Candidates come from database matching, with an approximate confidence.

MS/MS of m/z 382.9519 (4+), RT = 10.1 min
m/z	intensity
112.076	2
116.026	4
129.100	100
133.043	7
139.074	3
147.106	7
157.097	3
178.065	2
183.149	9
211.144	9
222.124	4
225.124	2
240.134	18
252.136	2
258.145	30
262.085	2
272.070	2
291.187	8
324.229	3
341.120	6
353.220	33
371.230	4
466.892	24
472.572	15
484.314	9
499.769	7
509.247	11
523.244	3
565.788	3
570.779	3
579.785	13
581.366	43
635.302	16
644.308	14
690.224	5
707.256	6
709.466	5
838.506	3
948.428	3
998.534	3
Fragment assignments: 133.043 is Imm-C(cam), 183.149 is internal PL-CO, 211.144 is internal PL, 225.124 is internal LE[-18.0106], 240.134 is y2-H2O, 258.145 is y2, 291.187 is y5^2, 324.229 is internal PLL, 353.220 is b3-H2O, 371.230 is b3, 472.572 is y11^3, 484.314 is y4, 499.769 is y8^2, 523.244 is b8^2, 570.779 is b9-H2O^2, 579.785 is b9^2, 581.366 is y5, 635.302 is y10-H2O^2, 644.308 is y10^2, 709.466 is y6, 838.506 is y7, 948.428 is b7, 998.534 is y8
Assignment: LKEC[+57.0215]C[+57.0215]EKPLLE[-18.0106]K
Confidence in the match: 90%
Other candidates: none found
Monoisotopic mass: 1527.7789 Da
Intensity explained: 58%
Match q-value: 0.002
Taxon: Homo sapiens
Precursor neutral mass: 1527.778 Da
Stretches of unproven order: E11-K12

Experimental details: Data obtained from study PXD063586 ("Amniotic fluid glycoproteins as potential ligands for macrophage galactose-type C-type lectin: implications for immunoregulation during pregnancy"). Sample origin: Homo sapiens. Recorded for this sample: material: amniotic fluid. Proteins were cut into peptides with trypsin. Source instrument: Orbitrap Exploris 480.